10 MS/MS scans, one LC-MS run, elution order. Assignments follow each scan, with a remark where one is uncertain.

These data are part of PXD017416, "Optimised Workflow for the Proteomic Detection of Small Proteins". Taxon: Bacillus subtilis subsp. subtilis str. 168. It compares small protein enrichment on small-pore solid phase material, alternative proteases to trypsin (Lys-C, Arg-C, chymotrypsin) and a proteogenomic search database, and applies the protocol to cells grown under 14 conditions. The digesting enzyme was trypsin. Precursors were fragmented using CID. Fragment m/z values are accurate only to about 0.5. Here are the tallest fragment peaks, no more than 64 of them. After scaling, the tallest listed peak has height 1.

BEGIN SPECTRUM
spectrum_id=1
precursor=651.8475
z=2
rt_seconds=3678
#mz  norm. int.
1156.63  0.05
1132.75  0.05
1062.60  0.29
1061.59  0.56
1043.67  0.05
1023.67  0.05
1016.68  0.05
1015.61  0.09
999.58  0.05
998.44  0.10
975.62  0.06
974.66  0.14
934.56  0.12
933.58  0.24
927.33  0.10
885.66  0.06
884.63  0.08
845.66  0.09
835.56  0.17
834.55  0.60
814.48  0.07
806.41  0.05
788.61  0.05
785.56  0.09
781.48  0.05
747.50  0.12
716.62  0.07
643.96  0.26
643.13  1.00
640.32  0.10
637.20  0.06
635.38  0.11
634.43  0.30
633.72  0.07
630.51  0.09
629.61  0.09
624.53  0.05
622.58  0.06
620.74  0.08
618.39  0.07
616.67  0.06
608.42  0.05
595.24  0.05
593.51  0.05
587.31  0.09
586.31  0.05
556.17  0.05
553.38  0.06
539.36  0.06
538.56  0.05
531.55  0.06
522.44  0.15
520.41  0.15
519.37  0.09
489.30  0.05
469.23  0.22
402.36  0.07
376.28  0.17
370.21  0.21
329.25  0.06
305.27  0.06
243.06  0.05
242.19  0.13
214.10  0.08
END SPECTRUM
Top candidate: (cam)-LAQVSEEIAGTK, probability 65%
Measured neutral mass: 1301.680 Da
Explained peaks:
| m/z | ion |
|---|---|
| 305.27 | y3 |
| 376.28 | y4 |
| 489.30 | y5 |
| 618.39 | y6 |
| 747.50 | y7 |
| 834.55 | y8 |
| 933.58 | y9 |
| 1061.59 | y10 |
| 531.55 | y10²⁺ |
| 1132.75 | y11 |
| 242.19 | b2 |
| 370.21 | b3 |
| 469.23 | b4 |
| 556.17 | b5 |
| 814.48 | b7 |
| 927.33 | b8 |
| 998.44 | b9 |
| 1156.63 | b11 |
| 1043.67 | y10-H2O |
| 522.44 | y10-H2O²⁺ |
| 539.36 | b5-NH3 |
| 214.10 | a2 |
| 643.13 | precursor-H2O²⁺ |
| 835.56 | y8 13C |
| 934.56 | y9 13C |
| 999.58 | b9 13C |
| 1062.60 | y10 13C |

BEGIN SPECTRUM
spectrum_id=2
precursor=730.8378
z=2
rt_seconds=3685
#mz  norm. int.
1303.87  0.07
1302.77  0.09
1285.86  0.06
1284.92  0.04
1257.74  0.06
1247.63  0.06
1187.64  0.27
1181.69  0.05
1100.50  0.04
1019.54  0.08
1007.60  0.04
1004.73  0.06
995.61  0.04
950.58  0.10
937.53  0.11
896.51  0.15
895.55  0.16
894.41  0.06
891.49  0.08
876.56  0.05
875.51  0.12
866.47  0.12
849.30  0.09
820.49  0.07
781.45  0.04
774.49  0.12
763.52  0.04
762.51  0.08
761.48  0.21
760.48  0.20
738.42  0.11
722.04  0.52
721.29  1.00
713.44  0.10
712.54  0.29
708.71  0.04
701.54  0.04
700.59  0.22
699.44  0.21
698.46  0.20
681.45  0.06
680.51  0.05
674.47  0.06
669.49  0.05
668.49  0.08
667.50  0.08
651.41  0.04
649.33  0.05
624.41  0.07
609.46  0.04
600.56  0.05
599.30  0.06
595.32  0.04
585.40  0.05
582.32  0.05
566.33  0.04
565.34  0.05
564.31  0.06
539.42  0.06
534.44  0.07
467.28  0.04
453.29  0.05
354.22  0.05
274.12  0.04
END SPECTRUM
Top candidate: IC(cam)SYAQGFAQM(cam)K, probability 65%; or IC(cam)SYAQGFAQMK(cam), probability 10%
Measured neutral mass: 1459.661 Da
Explained peaks (first sequence):
| m/z | ion |
|---|---|
| 534.44 | y4 |
| 681.45 | y5 |
| 738.42 | y6 |
| 866.47 | y7 |
| 937.53 | y8 |
| 1100.50 | y9 |
| 1187.64 | y10 |
| 674.47 | y11²⁺ |
| 274.12 | b2 |
| 595.32 | b5 |
| 849.30 | y7-NH3 |

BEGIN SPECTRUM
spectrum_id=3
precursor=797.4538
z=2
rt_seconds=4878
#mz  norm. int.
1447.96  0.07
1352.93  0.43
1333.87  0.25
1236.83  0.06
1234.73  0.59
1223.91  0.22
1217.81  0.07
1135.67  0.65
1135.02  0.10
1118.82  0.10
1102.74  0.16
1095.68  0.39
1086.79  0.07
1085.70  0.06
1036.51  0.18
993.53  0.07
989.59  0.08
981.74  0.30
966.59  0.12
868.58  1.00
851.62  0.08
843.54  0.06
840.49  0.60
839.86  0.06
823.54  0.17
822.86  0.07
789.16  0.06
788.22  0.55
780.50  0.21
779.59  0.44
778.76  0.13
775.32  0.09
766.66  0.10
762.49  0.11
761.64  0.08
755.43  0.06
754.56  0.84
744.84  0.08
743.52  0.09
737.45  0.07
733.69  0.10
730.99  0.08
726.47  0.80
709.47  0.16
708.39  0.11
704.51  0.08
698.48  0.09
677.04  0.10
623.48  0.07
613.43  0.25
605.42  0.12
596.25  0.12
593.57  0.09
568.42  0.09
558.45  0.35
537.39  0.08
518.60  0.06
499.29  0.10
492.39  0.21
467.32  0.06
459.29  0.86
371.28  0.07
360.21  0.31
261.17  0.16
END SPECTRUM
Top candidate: (cam)-ALEQNLNPVVVVNK, probability 50%
Measured neutral mass: 1592.893 Da
Explained peaks:
| m/z | ion |
|---|---|
| 261.17 | y2 |
| 360.21 | y3 |
| 459.29 | y4 |
| 558.45 | y5 |
| 754.56 | y7 |
| 868.58 | y8 |
| 981.74 | y9 |
| 1095.68 | y10 |
| 1223.91 | y11 |
| 1352.93 | y12 |
| 677.04 | y12²⁺ |
| 733.69 | y13²⁺ |
| 371.28 | b3 |
| 499.29 | b4 |
| 613.43 | b5 |
| 726.47 | b6 |
| 840.49 | b7 |
| 1036.51 | b9 |
| 1135.67 | b10 |
| 1234.73 | b11 |
| 1333.87 | b12 |
| 737.45 | y7-NH3 |
| 851.62 | y8-NH3 |
| 596.25 | b5-NH3 |
| 708.39 | b6-H2O |
| 709.47 | b6-NH3 |
| 823.54 | b7-NH3 |
| 1217.81 | b11-NH3 |
| 698.48 | a6 |
| 788.22 | precursor-H2O²⁺ |
| 755.43 | y7 13C |

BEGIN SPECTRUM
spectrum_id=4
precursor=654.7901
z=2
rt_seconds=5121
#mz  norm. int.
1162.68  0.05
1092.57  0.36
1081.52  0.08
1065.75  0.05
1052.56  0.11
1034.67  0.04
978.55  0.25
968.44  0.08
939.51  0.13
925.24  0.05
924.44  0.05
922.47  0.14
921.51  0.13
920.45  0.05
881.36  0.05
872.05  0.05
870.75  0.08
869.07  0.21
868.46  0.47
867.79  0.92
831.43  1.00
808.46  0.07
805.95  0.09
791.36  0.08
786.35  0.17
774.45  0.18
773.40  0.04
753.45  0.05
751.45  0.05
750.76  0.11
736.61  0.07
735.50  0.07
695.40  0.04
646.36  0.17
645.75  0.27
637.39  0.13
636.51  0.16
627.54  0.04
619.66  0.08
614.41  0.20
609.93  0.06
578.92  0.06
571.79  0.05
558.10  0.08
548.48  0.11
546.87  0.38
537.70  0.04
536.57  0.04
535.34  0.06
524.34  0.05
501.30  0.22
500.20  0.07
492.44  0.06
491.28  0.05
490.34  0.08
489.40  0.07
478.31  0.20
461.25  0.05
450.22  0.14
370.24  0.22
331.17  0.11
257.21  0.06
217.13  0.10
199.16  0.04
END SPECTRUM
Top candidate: SENFGC(cam)LMITH, probability 99%
Precursor error: +1.4 ppm; Matched intensity: 51%; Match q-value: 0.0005; Protein match: Vegetative protein 296 (sufC, P80866); Measured neutral mass: 1307.566 Da; Residues whose order the peaks leave open: S1-E2, T10-H11
Explained peaks:
| m/z | ion |
|---|---|
| 257.21 | y2 |
| 370.24 | y3 |
| 501.30 | y4 |
| 614.41 | y5 |
| 774.45 | y6 |
| 831.43 | y7 |
| 978.55 | y8 |
| 1092.57 | y9 |
| 546.87 | y9²⁺ |
| 217.13 | b2 |
| 331.17 | b3 |
| 478.31 | b4 |
| 535.34 | b5 |
| 695.40 | b6 |
| 808.46 | b7 |
| 939.51 | b8 |
| 1052.56 | b9 |
| 199.16 | b2-H2O |
| 461.25 | b4-NH3 |
| 791.36 | b7-NH3 |
| 921.51 | b8-H2O |
| 922.47 | b8-NH3 |
| 450.22 | a4 |
| 645.75 | precursor-H2O²⁺ |

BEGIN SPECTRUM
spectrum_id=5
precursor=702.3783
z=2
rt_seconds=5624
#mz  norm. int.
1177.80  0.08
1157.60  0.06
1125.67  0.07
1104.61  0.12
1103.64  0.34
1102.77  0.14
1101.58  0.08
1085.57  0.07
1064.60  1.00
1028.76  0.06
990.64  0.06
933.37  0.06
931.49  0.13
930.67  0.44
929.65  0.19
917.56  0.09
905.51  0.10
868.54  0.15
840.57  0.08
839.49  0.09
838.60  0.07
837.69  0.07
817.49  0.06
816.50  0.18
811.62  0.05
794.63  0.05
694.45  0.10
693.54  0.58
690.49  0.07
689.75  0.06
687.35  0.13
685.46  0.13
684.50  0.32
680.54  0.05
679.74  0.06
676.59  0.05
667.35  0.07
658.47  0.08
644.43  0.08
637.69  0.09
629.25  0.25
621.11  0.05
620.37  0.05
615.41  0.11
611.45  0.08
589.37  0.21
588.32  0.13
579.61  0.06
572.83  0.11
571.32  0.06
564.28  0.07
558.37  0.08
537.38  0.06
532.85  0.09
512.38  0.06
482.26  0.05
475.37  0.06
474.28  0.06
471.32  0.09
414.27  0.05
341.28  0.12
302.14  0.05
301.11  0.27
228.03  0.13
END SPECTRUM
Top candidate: unassigned
Measured neutral mass: 1402.742 Da

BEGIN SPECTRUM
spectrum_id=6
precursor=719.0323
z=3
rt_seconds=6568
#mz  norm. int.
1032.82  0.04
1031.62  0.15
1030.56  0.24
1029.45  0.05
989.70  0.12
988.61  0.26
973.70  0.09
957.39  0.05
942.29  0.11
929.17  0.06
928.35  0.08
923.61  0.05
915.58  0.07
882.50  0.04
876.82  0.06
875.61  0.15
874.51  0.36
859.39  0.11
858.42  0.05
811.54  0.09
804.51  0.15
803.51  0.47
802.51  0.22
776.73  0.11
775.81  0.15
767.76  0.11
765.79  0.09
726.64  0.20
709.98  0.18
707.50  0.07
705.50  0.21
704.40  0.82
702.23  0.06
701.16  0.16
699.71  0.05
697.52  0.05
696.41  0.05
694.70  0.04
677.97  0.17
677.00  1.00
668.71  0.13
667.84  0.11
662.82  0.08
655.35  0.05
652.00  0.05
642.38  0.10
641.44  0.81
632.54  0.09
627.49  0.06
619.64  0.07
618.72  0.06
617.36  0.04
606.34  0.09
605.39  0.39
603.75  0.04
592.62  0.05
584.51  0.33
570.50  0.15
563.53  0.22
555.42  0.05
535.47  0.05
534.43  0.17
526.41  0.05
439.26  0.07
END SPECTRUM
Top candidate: (+26)-PSVESFELDHNAVVAPYVR, probability 75%
Measured neutral mass: 2154.075 Da
Explained peaks:
| m/z | ion |
|---|---|
| 534.43 | y4 |
| 605.39 | y5 |
| 704.40 | y6 |
| 803.51 | y7 |
| 874.51 | y8 |
| 988.61 | y9 |
| 563.53 | y10²⁺ |
| 923.61 | y16²⁺ |
| 439.26 | b4 |
| 526.41 | b5 |
| 915.58 | b8 |
| 1030.56 | b9 |
| 584.51 | b10²⁺ |
| 641.44 | b11²⁺ |
| 677.00 | b12²⁺ |
| 726.64 | b13²⁺ |
| 775.81 | b14²⁺ |
| 811.54 | b15²⁺ |
| 655.35 | b6-H2O |
| 632.54 | b11-H2O²⁺ |
| 667.84 | b12-H2O²⁺ |
| 802.51 | b15-H2O²⁺ or b7 |
| 535.47 | y4 13C |
| 606.34 | y5 13C |
| 705.50 | y6 13C |
| 804.51 | y7 13C |
| 875.61 | y8 13C |
| 989.70 | y9 13C |
| 1031.62 | b9 13C |

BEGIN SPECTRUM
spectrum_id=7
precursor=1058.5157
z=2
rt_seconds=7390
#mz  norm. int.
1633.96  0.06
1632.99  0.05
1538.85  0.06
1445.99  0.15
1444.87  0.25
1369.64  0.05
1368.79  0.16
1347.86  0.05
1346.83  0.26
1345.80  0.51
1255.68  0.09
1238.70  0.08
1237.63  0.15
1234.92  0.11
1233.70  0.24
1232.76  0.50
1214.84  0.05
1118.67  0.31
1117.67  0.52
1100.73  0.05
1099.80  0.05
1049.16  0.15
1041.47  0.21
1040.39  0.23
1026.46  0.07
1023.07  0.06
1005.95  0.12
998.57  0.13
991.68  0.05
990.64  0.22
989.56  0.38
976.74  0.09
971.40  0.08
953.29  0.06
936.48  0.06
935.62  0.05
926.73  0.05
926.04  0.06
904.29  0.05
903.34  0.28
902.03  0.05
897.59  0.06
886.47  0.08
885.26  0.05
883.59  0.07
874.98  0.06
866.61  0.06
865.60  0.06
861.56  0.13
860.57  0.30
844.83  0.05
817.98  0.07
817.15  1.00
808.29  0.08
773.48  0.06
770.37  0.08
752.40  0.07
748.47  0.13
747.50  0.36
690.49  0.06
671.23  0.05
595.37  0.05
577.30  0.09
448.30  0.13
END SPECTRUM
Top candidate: YFGDGMVIDKEIGLEWSR isolated at M+1, probability 99%
Matched intensity: 77%; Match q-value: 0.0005; Protein match: Oligopeptidase PepF (pepF, O31605); Measured neutral mass: 2115.017 Da (M+1 peak); Residues whose order the peaks leave open: G3-D4, G5-M6, W16-R18
Explained peaks:
| m/z | ion |
|---|---|
| 448.30 | y3 |
| 577.30 | y4 |
| 690.49 | y5 |
| 747.50 | y6 |
| 860.57 | y7 |
| 989.56 | y8 |
| 1117.67 | y9 |
| 1232.76 | y10 |
| 1345.80 | y11 |
| 1444.87 | y12 |
| 1632.99 | y14 |
| 817.15 | y14²⁺ |
| 903.34 | y16²⁺ |
| 976.74 | y17²⁺ |
| 671.23 | b6 |
| 770.37 | b7 |
| 883.59 | b8 |
| 998.57 | b9 |
| 1255.68 | b11 |
| 1368.79 | b12 |
| 1538.85 | b14 |
| 1099.80 | y9-H2O |
| 1214.84 | y10-H2O |
| 752.40 | b7-H2O |
| 1237.63 | b11-H2O |
| 1049.16 | precursor-H2O²⁺ |
| 748.47 | y6 13C |
| 861.56 | y7 13C |
| 990.64 | y8 13C |
| 1118.67 | y9 13C |
| 1233.70 | y10 13C |
| 1346.83 | y11 13C |
| 1369.64 | b12 13C |
| 1445.99 | y12 13C |
| 1633.96 | y14 13C |

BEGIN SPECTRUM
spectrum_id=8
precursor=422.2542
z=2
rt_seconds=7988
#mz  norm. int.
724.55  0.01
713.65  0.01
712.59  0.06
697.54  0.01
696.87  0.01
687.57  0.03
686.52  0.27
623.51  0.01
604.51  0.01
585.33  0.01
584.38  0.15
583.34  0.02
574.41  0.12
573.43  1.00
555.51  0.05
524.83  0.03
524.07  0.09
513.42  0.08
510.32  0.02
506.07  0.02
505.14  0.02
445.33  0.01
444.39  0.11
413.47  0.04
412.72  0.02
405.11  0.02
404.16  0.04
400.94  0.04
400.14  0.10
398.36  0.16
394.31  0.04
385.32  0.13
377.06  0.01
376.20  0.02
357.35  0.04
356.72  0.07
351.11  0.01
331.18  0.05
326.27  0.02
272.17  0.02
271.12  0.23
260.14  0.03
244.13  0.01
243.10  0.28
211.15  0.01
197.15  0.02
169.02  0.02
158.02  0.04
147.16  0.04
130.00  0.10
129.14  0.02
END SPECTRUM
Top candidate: (+26)-MLELAIK, probability 85%
Precursor error: +0.3 ppm; Matched intensity: 72%; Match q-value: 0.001; Protein match: Large ribosomal subunit protein uL13 (rplM, P70974); Measured neutral mass: 842.494 Da; Residues whose order the peaks leave open: none
Explained peaks:
| m/z | ion |
|---|---|
| 147.16 | y1 |
| 260.14 | y2 |
| 331.18 | y3 |
| 444.39 | y4 |
| 573.43 | y5 |
| 686.52 | y6 |
| 158.02 | b1 |
| 271.12 | b2 |
| 400.14 | b3 |
| 513.42 | b4 |
| 584.38 | b5 |
| 555.51 | y5-H2O |
| 243.10 | a2 |
| 130.00 | a1 or y1-NH3 |
| 413.47 | precursor-H2O²⁺ |
| 445.33 | y4 13C |
| 574.41 | y5 13C |
| 585.33 | b5 13C |
| 687.57 | y6 13C |

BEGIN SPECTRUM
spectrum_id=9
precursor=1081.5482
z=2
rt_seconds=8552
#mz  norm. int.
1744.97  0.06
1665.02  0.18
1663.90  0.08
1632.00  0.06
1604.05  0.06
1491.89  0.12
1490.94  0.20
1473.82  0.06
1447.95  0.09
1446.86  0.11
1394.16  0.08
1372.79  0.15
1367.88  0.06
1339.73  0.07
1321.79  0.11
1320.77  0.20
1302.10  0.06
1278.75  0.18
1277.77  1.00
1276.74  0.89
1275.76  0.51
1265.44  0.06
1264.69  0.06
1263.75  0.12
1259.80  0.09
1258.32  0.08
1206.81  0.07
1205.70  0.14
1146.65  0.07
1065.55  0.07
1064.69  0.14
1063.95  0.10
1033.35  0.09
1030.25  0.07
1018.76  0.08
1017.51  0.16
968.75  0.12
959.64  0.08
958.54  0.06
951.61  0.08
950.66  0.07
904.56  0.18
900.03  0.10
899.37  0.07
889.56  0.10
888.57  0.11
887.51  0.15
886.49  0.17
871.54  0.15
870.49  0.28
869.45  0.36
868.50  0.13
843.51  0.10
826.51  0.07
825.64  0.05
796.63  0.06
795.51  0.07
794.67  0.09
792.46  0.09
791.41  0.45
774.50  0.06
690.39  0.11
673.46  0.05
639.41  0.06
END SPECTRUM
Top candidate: unassigned
Measured neutral mass: 2161.082 Da

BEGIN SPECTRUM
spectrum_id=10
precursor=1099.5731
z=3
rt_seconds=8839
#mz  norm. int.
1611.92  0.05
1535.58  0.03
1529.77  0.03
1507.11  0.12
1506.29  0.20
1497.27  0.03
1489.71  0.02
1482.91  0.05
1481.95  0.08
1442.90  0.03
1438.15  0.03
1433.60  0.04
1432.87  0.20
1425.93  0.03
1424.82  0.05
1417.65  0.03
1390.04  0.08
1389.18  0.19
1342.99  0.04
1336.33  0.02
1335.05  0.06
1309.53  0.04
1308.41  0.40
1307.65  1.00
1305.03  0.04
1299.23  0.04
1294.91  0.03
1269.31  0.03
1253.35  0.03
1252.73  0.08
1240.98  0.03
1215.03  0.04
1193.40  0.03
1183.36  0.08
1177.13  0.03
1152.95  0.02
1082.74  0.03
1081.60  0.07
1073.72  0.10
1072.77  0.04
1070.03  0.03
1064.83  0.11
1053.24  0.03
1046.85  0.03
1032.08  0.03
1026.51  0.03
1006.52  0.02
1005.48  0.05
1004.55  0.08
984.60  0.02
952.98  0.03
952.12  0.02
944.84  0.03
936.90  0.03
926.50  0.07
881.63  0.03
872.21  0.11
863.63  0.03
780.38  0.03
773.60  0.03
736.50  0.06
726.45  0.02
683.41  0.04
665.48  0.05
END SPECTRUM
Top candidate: WVFSYPEQDIETVN(deam)YLNIPVDRPILFK, probability 50%; or WVFSYPEQDIETVNYLN(deam)IPVDRPILFK, probability 20%; or WVFSYPEQ(deam)DIETVNYLNIPVDRPILFK, probability 5%
Measured neutral mass: 3295.697 Da
Explained peaks (first sequence):
| m/z | ion |
|---|---|
| 773.60 | y6 |
| 1424.82 | y12 |
| 952.12 | y16²⁺ |
| 1307.65 | y22²⁺ |
| 872.21 | y22³⁺ |
| 1432.87 | y24²⁺ |
| 1506.29 | y25²⁺ |
| 683.41 | b5 |
| 780.38 | b6 |
| 1389.18 | b23²⁺ or y23²⁺ |
| 1425.93 | y12 13C |